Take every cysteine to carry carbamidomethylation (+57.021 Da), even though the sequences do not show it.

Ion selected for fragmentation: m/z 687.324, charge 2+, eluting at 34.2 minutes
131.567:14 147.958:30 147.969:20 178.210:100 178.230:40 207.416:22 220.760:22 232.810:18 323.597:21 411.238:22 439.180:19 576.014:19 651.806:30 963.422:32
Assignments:
y9: 963.422
y11^2+: 651.806
b3: 411.238
Best candidate: APK(+114.04)SACGVCPGR
Probability correct: 0.60
Other candidates: none
Neutral mass: 1372.633 Da

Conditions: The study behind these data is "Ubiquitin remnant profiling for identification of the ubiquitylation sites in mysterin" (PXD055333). The biological material was derived from Homo sapiens. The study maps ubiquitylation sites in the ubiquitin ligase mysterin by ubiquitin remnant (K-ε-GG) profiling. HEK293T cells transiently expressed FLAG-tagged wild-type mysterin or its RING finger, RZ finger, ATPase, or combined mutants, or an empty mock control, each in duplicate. Proteolysis: trypsin. Mass spectrometer Orbitrap Fusion Lumos, fragmentation HCD.